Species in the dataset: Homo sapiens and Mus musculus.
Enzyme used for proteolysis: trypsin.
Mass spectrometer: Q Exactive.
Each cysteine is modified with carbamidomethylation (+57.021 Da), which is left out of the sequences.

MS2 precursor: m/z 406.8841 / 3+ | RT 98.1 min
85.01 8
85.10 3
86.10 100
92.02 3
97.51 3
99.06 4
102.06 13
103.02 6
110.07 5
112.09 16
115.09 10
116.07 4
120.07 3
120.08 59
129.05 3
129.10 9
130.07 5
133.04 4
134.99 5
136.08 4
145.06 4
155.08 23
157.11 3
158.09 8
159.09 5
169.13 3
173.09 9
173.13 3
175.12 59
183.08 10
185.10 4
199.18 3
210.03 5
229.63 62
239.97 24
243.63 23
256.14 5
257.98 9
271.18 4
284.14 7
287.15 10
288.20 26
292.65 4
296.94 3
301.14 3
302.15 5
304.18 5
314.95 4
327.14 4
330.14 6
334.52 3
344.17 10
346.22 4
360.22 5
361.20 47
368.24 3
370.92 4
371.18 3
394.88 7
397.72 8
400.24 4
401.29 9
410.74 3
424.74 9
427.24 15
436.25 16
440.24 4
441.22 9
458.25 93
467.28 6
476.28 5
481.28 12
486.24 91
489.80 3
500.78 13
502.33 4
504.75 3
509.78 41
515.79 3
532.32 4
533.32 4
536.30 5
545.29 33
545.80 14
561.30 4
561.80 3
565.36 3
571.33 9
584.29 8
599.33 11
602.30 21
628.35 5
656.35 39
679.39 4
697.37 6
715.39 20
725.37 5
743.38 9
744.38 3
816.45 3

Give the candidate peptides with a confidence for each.
EAFRLGSPWR (confident)

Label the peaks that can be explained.
| m/z | ion |
|---|---|
| 86.10 | Imm-L/I |
| 458.25 | y(3) |
| 486.24 | b(4)-H2O |
| 229.63 | y(3)^2+ |
| 175.12 | y(1) |
| 120.08 | Imm-F |
| 361.20 | y(2) |
| 509.78 | y(8)^2+ |
| 656.35 | b(6)-H2O |
| 243.63 | b(4)-H2O^2+ |
| 602.30 | y(5) |
| 715.39 | y(6) |
| 436.25 | y(7)^2+ |
| 112.09 | Imm-R-NH3 |
| 427.24 | y(7)-H2O^2+ |
| 500.78 | y(8)-H2O^2+ |
| 102.06 | a(1) |
| 599.33 | b(5)-H2O |
| 183.08 | b(2)-H2O |
| 344.17 | y(2)-NH3 |
| 173.09 | a(2) |
| 441.22 | y(3)-NH3 |
| 743.38 | b(7)-H2O |
| 158.09 | y(1)-NH3 |
| 584.29 | y(5)-H2O |
| 284.14 | internal PW |
| 697.37 | y(6)-H2O |
| 330.14 | b(3)-H2O |
| 256.14 | internal PW-CO |
| 536.30 | y(9)-H2O^2+ |
| 159.09 | Imm-W |
| 304.18 | internal FR |
| 145.06 | internal GS |
| 292.65 | y(5)-H2O^2+ |
| 157.11 | y(1)-H2O |

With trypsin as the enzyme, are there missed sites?
The number of missed sites is 1: after R4.

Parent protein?
Aldehyde dehydrogenase X, mitochondrial (ALDH1B1, P30837, Homo sapiens), residues 85 to 94; it is shared, with other genes numbering 1.